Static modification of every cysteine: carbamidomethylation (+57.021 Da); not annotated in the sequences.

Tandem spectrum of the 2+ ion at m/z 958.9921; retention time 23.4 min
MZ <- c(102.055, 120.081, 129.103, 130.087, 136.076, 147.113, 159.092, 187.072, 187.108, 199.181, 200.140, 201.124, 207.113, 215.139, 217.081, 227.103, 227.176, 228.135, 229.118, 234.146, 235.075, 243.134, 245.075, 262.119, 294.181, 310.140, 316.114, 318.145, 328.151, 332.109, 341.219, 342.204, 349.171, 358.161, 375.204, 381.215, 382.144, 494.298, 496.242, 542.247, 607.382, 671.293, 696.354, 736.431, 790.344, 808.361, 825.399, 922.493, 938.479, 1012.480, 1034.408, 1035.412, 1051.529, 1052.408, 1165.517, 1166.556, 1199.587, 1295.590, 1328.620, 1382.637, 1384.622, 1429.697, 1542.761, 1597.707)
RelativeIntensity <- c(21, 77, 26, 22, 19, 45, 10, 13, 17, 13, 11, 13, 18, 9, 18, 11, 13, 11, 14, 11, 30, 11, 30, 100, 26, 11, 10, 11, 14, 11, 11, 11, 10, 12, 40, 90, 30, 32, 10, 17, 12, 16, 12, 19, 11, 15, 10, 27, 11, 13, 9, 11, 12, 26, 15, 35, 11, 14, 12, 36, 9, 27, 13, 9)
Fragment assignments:
262.12 → b2
120.08 → imm(F)
147.11 → y1
375.20 → b3
1429.70 → y12
129.10 → y1-H2O
130.09 → y1-NH3
102.06 → imm(E)
808.36 → y7-NH3
1542.76 → y13
696.35 → y6
1328.62 → y11
938.48 → y8
341.22 → int. NII
1199.59 → y10
234.15 → y2
825.40 → y7
496.24 → y4
349.17 → y3
Best candidate: FNIITENFIESLFDSK (99%)
Modified residues: none | Molecular formula: C89H133N19O28 | Monoisotopic mass: 1915.9567 Da | Protein: ATP synthase subunit O, mitochondrial, putative (PF3D7_1310000, Q8IEL5) | Location: 143-158 | Order not fixed by the main ion series: F1-N2, N7-F8, S11-L12

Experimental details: Species: Plasmodium falciparum 3D7. The protease used was trypsin. MS/MS acquired on Q Exactive Plus.